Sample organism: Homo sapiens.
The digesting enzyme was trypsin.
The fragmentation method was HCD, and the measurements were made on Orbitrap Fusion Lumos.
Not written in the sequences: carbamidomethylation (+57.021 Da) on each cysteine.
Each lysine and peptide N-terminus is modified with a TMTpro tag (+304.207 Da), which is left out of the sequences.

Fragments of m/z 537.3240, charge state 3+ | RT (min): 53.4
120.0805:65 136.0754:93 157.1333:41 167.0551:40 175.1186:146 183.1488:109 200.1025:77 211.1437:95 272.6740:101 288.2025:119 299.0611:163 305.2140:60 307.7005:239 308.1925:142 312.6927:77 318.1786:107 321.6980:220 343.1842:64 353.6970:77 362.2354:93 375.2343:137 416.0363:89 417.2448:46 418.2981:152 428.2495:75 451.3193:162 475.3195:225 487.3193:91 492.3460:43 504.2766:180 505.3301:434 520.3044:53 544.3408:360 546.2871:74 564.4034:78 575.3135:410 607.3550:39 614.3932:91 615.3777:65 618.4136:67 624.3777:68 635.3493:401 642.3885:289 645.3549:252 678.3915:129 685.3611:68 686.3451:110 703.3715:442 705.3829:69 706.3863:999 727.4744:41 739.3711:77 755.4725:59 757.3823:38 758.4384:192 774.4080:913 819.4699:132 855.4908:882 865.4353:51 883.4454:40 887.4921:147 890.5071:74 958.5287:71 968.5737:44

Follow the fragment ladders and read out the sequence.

A neutral mass of 1608.950 Da follows from the precursor at m/z 537.3240 with charge 3+.

Reading from the C-terminal end, the y series starts at water plus a proton (19.018):
y1 175.1186: +156.1008 = R
y2 288.2025: +113.0839 = L/I
y3 417.2448: +129.0423 = E
y4 546.2871: +129.0423 = E
y5 645.3549: +99.0678 = V
y6 758.4384: +113.0835 = L/I
y7 855.4908: +97.0524 = P
y8 968.5737: +113.0829 = L/I
Between the last y ion and the whole peptide (MH+): 641.38 = an unassigned stretch

b ladder, read from the N-terminal end, beginning with a proton (1.007):
b1 418.2981: +417.2908 = L/I with the terminal +304.21
b2 505.3301: +87.0320 = S
b3 642.3885: +137.0584 = H
b4 755.4725: +113.0840 = L/I

The spectrum matches ISHLPLVEELR, whose calculated mass is 1608.952 Da. The ladders do not distinguish L from I.

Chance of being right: 99%
Explained peaks: 855.49: y7, 505.33: b2, 642.39: b3, 645.35: y5, 321.70: b3^2, 758.44: y6, 418.30: b1, 175.12: y1, 288.20: y2, 614.39: a3, 487.32: b2-H2O, 312.69: b3-H2O^2, 428.25: y7^2, 546.29: y4, 624.38: b3-H2O, 305.21: cleaved tag, 755.47: b4, 417.24: y3, 968.57: y8, 727.47: a4